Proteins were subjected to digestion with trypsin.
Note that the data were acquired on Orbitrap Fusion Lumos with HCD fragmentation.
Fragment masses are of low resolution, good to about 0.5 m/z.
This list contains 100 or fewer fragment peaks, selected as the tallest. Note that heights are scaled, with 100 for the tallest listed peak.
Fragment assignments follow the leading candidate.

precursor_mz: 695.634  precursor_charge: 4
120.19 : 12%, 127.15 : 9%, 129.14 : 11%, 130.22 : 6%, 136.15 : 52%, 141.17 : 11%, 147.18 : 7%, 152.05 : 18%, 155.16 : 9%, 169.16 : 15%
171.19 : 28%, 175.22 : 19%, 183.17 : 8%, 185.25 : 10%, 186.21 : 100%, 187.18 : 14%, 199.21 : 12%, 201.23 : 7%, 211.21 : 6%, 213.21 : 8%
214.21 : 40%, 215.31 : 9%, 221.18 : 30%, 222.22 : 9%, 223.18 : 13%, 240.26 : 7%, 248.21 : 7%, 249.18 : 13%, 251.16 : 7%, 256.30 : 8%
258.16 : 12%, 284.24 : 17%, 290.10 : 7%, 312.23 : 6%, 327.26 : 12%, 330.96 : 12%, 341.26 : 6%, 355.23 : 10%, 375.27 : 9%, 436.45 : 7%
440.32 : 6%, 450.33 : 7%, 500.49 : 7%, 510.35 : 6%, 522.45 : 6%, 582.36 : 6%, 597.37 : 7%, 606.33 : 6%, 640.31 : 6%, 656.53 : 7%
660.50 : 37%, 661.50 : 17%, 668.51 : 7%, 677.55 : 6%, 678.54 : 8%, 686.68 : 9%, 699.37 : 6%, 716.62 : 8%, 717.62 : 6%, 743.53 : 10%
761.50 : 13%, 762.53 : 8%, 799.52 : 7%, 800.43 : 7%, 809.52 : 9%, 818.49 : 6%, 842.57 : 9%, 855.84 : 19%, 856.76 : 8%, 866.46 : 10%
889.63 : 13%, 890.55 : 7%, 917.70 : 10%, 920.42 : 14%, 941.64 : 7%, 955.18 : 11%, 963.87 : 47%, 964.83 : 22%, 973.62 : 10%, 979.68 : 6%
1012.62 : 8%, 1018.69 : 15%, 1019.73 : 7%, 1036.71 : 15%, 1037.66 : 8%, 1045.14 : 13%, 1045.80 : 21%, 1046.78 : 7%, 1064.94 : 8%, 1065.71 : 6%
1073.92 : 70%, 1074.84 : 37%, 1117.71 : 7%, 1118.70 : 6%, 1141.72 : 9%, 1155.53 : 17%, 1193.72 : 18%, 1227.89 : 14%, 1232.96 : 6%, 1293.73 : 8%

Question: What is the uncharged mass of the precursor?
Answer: 2778.507 Da, which is the difference m/z − 1.00728 multiplied by 4.

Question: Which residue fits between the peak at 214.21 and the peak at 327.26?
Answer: The spacing of 113.05 matches leucine or isoleucine (L/I), whose residue mass is 113.08.

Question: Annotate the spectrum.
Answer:
a2: 186.21
y18^2: 1073.92
immonium Y: 136.15
y16^2: 963.87
b2: 214.21
y5: 660.50
y1: 175.22
y14^2: 855.84
y5 M+1: 661.50
y19^2: 1155.53
y8: 1018.69
y15^2: 920.42
y6: 761.50
y7: 889.63
y17^2: 1045.14
y5^2: 330.96
immonium F: 120.19
b3: 327.26
y6-H2O: 743.53
y6 M+1: 762.53
y3: 450.33
y9: 1117.71
y7 M+1: 890.55
y8 M+1: 1019.73
b9: 941.64
y9 M+1: 1118.70

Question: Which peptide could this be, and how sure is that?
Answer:
- NVLGSYGYSEIRLPIVEQTPLFKR | high, 99%